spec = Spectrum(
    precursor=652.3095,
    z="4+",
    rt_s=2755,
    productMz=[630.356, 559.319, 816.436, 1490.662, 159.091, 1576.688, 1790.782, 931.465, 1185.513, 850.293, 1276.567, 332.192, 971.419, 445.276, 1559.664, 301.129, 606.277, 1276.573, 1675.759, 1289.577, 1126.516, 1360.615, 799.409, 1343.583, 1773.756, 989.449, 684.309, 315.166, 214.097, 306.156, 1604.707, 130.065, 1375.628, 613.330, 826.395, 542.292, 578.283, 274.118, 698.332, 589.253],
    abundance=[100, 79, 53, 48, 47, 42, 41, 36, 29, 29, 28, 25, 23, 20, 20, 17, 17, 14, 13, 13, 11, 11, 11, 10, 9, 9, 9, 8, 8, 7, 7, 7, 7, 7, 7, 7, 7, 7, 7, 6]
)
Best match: WNPAHPGTHQYATDVDWANINAK (confident, 99%)
Mods: none
Elemental formula: C117H164N34O35
Residues the ladder does not order: W1-N2, P3-H5, P6-Q10, T13-D14, N21-K23
Explained peaks: 332.19 y3, 445.28 y4, 559.32 y5, 630.36 y6, 816.44 y7, 931.47 y8, 301.13 b2, 606.28 b5, 1126.52 b10, 1289.58 b11, 1360.62 b12, 1576.69 b14, 1675.76 b15, 1790.78 b16, 315.17 y3-NH3, 542.29 y5-NH3, 613.33 y6-NH3, 799.41 y7-NH3, 589.25 b5-NH3, 1343.58 b12-NH3, 1559.66 b14-NH3, 1773.76 b16-NH3, 578.28 a5, 306.16 int. PAH, 684.31 int. PGTHQY, 159.09 imm. W

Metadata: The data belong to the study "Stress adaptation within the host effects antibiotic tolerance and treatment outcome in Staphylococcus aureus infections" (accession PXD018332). The specimen is from Staphylococcus aureus. The study asks how host-mediated stress (acidic pH, neutrophils, murine abscesses) and antibiotic treatment promote antibiotic-tolerant persisters in Staphylococcus aureus. Proteomics of insoluble protein fractions was used to link protein aggregation with dormancy and regrowth. Sample details: extract: insoluble protein fraction, trypsin digest. Protease for the digest: trypsin. Instrument of acquisition: Q Exactive.